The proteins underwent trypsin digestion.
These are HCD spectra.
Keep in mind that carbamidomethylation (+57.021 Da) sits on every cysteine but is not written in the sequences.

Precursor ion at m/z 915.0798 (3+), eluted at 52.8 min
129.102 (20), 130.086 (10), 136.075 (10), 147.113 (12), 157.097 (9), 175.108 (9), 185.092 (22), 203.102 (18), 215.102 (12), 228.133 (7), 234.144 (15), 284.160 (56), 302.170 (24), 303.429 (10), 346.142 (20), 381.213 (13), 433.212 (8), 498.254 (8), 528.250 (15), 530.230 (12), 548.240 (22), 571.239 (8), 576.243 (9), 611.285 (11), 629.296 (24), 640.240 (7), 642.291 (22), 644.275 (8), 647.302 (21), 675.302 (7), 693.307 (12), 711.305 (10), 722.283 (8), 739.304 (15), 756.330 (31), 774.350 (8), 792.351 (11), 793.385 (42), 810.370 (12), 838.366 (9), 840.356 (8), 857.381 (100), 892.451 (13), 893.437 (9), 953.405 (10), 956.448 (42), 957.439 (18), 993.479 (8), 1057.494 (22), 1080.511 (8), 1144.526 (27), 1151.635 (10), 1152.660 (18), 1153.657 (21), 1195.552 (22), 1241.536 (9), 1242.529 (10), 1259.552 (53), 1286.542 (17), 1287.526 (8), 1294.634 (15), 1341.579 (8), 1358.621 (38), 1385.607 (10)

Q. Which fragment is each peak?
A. y1-H2O 129.102 | y1-NH3 130.086 | imm. Y 136.075 | y1 147.113 | internal GV 157.097 | a2 175.108 | b2-H2O 185.092 | b2 203.102 | internal DV 215.102 | internal AGV 228.133 | y2 234.144 | b3-H2O 284.160 | b3 302.170 | internal VMD 346.142 | y3 381.213 | b4 433.212 | y4 528.250 | b5-H2O 530.230 | b5 548.240 | b6-H2O 629.296 | y5 642.291 | b6 647.302 | y6-NH3 739.304 | y6 756.330 | b7-H2O 792.351 | y15²⁺ 793.385 | b7 810.370 | y7-NH3 840.356 | y7 857.381 | y8-CH4SO 892.451 | y8 956.448 | y9 1057.494 | y10 1144.526 | y11-CH4SO 1195.552 | y11-H2O 1241.536 | y11-NH3 1242.529 | y11 1259.552 | b12 1286.542 | y12-CH4SO 1294.634 | y12 1358.621 | b13 1385.607

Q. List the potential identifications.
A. TTVMDVYNSM[Oxidation]AGVVDSTVTNNM[Oxidation]FSK (0.99)

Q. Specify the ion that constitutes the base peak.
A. The peak at m/z 857.381 belongs to y7, i.e. the last 7 residues (TNNMFSK), charge 1+.